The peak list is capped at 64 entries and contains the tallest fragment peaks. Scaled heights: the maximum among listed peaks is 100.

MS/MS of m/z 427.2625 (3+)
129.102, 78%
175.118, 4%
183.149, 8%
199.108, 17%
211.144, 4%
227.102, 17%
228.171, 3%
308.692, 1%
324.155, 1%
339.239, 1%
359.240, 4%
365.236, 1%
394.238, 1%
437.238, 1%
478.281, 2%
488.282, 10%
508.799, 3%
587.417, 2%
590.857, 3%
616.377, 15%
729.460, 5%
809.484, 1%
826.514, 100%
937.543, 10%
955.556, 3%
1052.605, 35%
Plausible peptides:
#1 VKPEPLKEALR - high, 99%
Formula: C58H102N16O16
Monoisotopic mass: 1278.7660 Da
Intensity explained: 73%
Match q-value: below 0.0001
Protein: RRM domain-containing protein (SMACR_03799, A0A8S9A352)
Protein's organism: Sordaria macrospora
Precursor neutral mass: 1278.766 Da
Order not shown by the fragments: A9-L10
Assignments: 175.118 = y1; 199.108 = int(PE-CO); 211.144 = b2-NH3; 227.102 = int(PE); 228.171 = b2; 308.692 = y5++; 324.155 = int(PEP); 339.239 = int(PLK); 359.240 = y3; 365.236 = y6++; 394.238 = y10+++; 437.238 = b4-NH3; 478.281 = y8++; 488.282 = y4; 590.857 = y10++; 616.377 = y5; 729.460 = y6; 809.484 = y7-NH3; 826.514 = y7; 937.543 = y8-H2O; 955.556 = y8; 1052.605 = y9

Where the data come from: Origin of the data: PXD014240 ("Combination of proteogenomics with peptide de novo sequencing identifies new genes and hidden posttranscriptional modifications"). organism=Sordaria macrospora. The sample: strain: R19027 (wild type); genotype: wild type; genome: PRJNA391581; material: mycelium; time: 7 days; medium: BMM liquid medium; method: trypsin digestion, pH 8. Proteins were cut into peptides with trypsin.